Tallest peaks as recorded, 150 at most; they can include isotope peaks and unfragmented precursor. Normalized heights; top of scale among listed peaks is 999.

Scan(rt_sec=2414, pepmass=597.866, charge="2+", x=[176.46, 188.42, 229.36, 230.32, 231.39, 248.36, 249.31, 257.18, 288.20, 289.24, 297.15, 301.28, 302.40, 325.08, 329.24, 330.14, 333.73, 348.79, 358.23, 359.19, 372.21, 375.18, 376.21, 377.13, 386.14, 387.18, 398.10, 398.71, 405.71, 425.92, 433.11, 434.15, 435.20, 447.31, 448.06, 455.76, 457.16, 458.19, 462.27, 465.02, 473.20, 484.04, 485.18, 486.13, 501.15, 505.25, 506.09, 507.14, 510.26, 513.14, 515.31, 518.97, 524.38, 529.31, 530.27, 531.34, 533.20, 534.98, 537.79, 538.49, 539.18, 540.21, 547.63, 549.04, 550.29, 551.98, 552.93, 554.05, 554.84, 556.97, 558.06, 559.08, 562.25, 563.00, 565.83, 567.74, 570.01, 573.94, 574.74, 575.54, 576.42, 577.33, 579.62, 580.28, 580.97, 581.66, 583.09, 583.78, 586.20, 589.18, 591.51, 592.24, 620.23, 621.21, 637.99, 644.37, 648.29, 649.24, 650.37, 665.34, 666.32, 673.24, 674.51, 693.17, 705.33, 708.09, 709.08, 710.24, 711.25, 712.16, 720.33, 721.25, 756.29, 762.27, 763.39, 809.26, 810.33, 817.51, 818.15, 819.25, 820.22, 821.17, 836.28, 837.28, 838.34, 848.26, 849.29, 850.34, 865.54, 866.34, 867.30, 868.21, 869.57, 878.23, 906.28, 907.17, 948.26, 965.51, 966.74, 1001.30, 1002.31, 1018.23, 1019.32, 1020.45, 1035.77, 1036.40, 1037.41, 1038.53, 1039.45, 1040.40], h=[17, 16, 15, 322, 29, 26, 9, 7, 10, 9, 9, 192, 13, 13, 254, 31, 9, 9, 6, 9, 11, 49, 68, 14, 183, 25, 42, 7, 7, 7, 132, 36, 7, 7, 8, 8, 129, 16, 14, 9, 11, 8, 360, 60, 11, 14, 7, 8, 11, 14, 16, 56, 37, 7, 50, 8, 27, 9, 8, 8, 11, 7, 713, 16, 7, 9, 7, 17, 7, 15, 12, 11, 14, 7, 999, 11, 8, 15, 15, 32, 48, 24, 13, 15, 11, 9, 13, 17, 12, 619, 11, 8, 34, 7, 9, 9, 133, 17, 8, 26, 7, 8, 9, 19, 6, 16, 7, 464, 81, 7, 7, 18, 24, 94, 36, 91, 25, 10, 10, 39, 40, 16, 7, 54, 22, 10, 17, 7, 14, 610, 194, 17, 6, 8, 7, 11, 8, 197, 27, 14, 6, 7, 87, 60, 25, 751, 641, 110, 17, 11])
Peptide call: (+229.16)-VGVYNGK(+229.16)
Est. probability: 99%
Alternative assignments: n/a
PTMs: a TMT 6/10/11-plex tag on the N-terminus and a TMT 6/10/11-plex tag on K7
Backbone bonds with an ion: 6 of 6
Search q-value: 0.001
Neutral mass: 1193.717 Da
Cleavage: one end was not made by the enzyme
Fragment matches: 329.24: b1 | 376.21: y1 | 377.13: y1 isotope | 386.14: b2 | 387.18: b2 isotope | 433.11: y2 | 434.15: y2 isotope | 457.16: a3 | 485.18: b3 | 486.13: b3 isotope | 530.27: y3-NH3 | 531.34: y3-NH3 isotope | 589.18: parent-H2O 2+ | 620.23: a4 | 648.29: b4 | 649.24: b4 isotope | 710.24: y4 | 711.25: y4 isotope | 762.27: b5 | 763.39: b5 isotope | 809.26: y5 | 810.33: y5 isotope | 819.25: b6 | 866.34: y6 | 867.30: y6 isotope

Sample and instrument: Sample origin: Homo sapiens. Recorded for this sample: strain: WM3918; material: melanoma cells; genotype: CRKL overexpression; extract: anti-V5 immunoprecipitation; multiplexed groups: V5-tagged CRKL bait (6 replicates) and untagged CRKL control (5 replicates). Proteolysis: trypsin. Acquired on Orbitrap Fusion Lumos with CID. MS2 resolution: low (0.5 m/z tolerance).